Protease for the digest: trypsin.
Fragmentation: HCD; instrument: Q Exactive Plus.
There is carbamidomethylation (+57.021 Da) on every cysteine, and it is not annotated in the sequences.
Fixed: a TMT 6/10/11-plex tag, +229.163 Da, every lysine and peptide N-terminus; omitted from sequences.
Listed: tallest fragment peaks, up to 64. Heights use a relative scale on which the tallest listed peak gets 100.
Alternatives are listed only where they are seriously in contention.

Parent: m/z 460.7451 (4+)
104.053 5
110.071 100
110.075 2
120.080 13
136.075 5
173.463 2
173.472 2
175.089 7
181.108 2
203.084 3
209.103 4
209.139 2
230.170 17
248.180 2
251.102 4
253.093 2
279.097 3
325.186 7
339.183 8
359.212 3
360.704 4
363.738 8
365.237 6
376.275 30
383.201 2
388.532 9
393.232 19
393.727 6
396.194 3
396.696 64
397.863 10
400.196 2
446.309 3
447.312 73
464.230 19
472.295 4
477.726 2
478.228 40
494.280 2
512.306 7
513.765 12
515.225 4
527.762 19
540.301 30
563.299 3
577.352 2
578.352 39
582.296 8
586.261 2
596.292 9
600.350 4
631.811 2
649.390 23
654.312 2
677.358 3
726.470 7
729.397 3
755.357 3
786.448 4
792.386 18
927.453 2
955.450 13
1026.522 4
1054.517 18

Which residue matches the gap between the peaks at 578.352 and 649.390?
The observed gap, 71.038, agrees with the residue mass of alanine (A), 71.037.

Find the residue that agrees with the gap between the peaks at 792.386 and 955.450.
A residue mass of 163.063, that of tyrosine (Y), matches the observed gap of 163.064.

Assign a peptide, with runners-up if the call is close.
YFHDYVHAMAK (prob. 0.99)

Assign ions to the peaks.
376.275	y1
447.312	y2
578.352	y3
649.390	y4
786.448	y5
393.727	y5²⁺
393.232	b1
540.301	b2
677.358	b3
339.183	b3²⁺
792.386	b4
396.696	b4²⁺
955.450	b5
478.228	b5²⁺
1054.517	b6
527.762	b6²⁺
596.292	b7²⁺
397.863	b7³⁺
631.811	b8²⁺
365.237	a1
512.306	a2
927.453	a5
1026.522	a6
175.089	internal AM-CO
181.108	internal HA-CO
203.084	internal AM
209.103	internal HA
251.102	internal DY-CO
253.093	internal HD
279.097	internal DY
400.196	internal YVH
515.225	internal HDYV
104.053	imm M
110.071	imm H
120.080	imm F
136.075	imm Y
230.170	tag ion